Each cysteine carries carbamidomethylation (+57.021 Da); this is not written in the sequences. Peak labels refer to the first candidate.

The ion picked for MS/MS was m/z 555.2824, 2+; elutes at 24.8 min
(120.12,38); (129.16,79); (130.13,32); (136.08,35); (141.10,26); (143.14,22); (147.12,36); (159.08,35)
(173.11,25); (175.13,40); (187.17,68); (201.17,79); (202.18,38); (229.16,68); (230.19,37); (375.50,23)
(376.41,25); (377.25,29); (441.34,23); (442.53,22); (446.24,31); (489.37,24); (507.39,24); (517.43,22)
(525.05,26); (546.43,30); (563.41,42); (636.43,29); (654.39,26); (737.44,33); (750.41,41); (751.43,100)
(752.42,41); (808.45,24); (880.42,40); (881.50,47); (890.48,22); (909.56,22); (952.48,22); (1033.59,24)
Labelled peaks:
y1 175.13
y3 375.50
y4 489.37
y5 636.43
y6 737.44
y7 808.45
y8 909.56
b2 201.17
a2 173.11
parent-H2O^2+ 546.43
F immonium 120.12
Putative peptide: LSTATFNEAR (99%)
Chemical formula: C47H76N14O17
Calculated mass: 1108.5513 Da
Precursor error: -0.9 ppm
Explained intensity: 25%
Bond coverage: 7 of 9
Protein: Poly [ADP-ribose] polymerase (A0A913YTP7)
Residues: 2256-2265
Measured neutral mass: 1108.550 Da

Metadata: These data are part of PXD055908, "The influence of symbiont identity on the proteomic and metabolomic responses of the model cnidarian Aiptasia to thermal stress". Species sampled: Exaiptasia diaphana. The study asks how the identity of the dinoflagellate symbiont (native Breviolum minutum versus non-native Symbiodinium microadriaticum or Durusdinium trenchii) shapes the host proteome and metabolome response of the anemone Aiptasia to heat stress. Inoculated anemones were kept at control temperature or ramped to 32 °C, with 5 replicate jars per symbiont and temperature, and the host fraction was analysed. Sample conditions: material: host tissue fraction (symbionts removed). The digest was prepared with trypsin. Acquisition details: instrument Orbitrap Fusion Lumos, fragmentation HCD. Fragment m/z values are accurate only to about 0.5.